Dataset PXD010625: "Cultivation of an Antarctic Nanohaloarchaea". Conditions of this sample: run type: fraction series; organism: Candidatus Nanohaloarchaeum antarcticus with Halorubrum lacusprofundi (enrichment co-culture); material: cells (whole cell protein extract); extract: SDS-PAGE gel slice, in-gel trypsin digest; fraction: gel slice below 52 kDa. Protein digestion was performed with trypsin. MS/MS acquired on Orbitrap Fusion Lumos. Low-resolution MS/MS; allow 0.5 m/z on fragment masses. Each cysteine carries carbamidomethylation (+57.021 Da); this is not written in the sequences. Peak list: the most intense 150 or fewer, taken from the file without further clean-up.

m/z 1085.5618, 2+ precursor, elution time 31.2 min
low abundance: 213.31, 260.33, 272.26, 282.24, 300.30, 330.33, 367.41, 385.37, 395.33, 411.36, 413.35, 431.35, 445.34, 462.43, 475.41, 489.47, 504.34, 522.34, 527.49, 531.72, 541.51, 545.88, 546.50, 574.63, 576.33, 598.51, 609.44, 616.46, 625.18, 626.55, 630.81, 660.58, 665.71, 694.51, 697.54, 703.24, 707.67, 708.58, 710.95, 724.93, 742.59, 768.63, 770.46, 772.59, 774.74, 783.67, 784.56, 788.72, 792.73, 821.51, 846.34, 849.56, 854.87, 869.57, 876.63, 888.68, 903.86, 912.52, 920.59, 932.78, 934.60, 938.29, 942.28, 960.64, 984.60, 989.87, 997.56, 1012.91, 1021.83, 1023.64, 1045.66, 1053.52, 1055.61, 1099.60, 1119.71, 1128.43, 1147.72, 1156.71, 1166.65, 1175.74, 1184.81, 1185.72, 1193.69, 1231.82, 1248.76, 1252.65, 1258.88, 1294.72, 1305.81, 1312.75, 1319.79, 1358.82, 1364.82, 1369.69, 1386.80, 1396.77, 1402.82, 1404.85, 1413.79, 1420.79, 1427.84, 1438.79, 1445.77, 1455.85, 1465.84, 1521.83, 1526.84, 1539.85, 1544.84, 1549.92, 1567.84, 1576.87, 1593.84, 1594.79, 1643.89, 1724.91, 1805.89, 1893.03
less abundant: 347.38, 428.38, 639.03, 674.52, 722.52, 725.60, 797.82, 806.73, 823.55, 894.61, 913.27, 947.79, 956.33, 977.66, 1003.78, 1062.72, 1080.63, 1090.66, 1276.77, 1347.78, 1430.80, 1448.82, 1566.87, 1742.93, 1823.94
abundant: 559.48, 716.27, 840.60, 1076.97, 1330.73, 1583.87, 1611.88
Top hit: RGVDVVVDHIGEATYPDSLK 99%
PTMs: none
Chemical formula: C95H152N26O32
Theoretical neutral mass: 2169.1066 Da
Mass error: +1.1 ppm
Intensity explained: 66%
Bonds covered: 16 of 19
Order not shown by the fragments: R1-D4
Peaks accounted for: 260.33 y2 +LK; 347.38 y3 +S; 462.43 y4 +D; 559.48 y5 +P; 722.52 y6 +Y; 894.61 y8 +AT; 1023.64 y9 +E; 1080.63 y10 +G; 1193.69 y11 +I; 1330.73 y12 +H; 1445.77 y13 +D; 1544.84 y14 +V; 1643.89 y15 +V; 1742.93 y16 +V; 428.38 b4; 527.49 b5 +V; 626.55 b6 +V; 725.60 b7 +V; 840.60 b8 +D; 977.66 b9 +H; 1090.66 b10 +I; 1147.72 b11 +G; 1276.77 b12 +E; 639.03 b12++; 1347.78 b13 +A; 674.52 b13++; 1448.82 b14 +T; 724.93 b14++; 1611.88 b15 +Y; 806.73 b15++; 1823.94 b17 +PD; 912.52 b17++; 956.33 b18++ +S; 1012.91 b19++ +L; 876.63 y8-H2O; 1175.74 y11-H2O; 1312.75 y12-H2O; 1427.84 y13-H2O; 1526.84 y14-H2O; 1724.91 y16-H2O; 411.36 b4-NH3; 609.44 b6-NH3; 707.67 b7-H2O; 960.64 b9-NH3; 1258.88 b12-H2O; 1430.80 b14-H2O; 1593.84 b15-H2O; 1805.89 b17-H2O; 1893.03 b18-H2O; 598.51 a6; 697.54 a7; 1119.71 a11; 1248.76 a12; 1319.79 a13; 823.55 y7 or b8-NH3; 1062.72 a10 or y10-H2O; 1076.97 p-H2O++; 1594.79 b15-H2O isotope